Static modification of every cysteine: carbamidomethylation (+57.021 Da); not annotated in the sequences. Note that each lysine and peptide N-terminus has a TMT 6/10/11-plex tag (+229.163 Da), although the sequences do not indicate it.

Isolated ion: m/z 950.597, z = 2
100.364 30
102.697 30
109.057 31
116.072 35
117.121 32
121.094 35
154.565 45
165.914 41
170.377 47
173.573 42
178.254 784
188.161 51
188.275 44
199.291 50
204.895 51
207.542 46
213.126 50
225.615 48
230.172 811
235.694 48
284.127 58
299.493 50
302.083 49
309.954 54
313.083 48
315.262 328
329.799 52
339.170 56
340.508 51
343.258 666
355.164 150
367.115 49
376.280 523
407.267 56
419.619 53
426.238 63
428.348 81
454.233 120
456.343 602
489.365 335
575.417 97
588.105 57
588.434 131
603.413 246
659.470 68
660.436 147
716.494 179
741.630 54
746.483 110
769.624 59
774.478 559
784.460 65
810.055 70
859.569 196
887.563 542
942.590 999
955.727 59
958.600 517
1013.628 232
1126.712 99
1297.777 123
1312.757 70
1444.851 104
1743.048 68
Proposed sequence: ILFGNLAPEGAVIK
Assignment confidence: high, 99%
Mods: only the fixed ones | Calculated mass: 1899.1599 Da | Bonds covered: 12 of 13 | Taxon: Desulfitobacterium hafniense | Stretches of unproven order: P8-E9
Fragment matches: whole tag 230.172, int PEG 284.127, a1 315.262, b1 343.258, int APEG 355.164, y1 376.280, a2 428.348, int PEGAV 454.233, b2 456.343, y2 489.365, a3 575.417, y3 588.434, b3 603.413, y4 659.470, b4 660.436, y5 716.494, a5 746.483, b5 774.478, a6 859.569, b6 887.563, y7 942.590, b7 958.600, y8 1013.628, y9 1126.712, y11 1297.777, b11 1312.757, y12 1444.851

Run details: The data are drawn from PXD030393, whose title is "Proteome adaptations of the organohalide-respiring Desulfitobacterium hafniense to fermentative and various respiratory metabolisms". Species: Desulfitobacterium hafniense DCB-2. Proteolysis was carried out with trypsin. Acquisition: HCD on Orbitrap Fusion Lumos.